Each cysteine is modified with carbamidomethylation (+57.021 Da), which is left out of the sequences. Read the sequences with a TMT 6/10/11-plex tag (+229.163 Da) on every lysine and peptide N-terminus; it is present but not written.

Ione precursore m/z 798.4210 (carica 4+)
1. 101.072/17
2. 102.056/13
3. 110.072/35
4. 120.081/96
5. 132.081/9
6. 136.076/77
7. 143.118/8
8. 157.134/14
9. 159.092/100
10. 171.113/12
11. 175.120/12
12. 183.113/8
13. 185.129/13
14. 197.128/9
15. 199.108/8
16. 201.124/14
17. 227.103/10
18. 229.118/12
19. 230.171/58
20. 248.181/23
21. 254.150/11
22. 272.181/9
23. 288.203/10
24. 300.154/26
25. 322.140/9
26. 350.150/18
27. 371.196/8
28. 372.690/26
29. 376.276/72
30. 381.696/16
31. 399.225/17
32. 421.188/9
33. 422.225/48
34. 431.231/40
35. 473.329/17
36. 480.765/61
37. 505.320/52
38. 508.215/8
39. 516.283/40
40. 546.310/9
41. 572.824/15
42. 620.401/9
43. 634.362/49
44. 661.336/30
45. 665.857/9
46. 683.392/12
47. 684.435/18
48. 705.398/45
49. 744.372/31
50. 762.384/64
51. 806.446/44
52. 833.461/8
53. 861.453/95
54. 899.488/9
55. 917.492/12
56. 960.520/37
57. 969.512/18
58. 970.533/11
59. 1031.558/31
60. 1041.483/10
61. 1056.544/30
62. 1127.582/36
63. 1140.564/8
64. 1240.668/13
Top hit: STQDTVVALDALSAYWIASYTAEEK
Chance of being right: 0.99
Chemical formula: C138[13C]8H226N30[15N]2O47
Precursor error: +1.9 ppm
Bond coverage: 15 of 24
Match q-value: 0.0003
Peak annotations: [(101.07, "imm(Q)"), (102.06, "imm(E)"), (136.08, "imm(Y)"), (143.12, "VA-CO internal"), (157.13, "AL-CO internal"), (159.09, "imm(W)"), (171.11, "VA internal"), (183.11, "TV-H2O internal"), (185.13, "AL internal"), (201.12, "TV internal"), (229.12, "LD internal"), (230.17, "intact tag"), (300.15, "ALD internal"), (322.14, "SAY internal"), (350.15, "YW internal"), (371.20, "ALDA internal"), (376.28, "y1"), (399.23, "VALD internal"), (421.19, "AYW internal"), (505.32, "y2"), (546.31, "b3"), (634.36, "y3"), (661.34, "b4"), (705.40, "y4"), (744.37, "b5-H2O"), (762.38, "b5"), (806.45, "y5"), (833.46, "a6"), (861.45, "b6"), (960.52, "b7"), (969.51, "y6"), (1031.56, "b8"), (1056.54, "y7"), (1127.58, "y8"), (1240.67, "y9")]

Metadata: Organism(s): Bos taurus. The sample: material: serum. Digestion of the proteins employed trypsin. MS instrument: Q Exactive.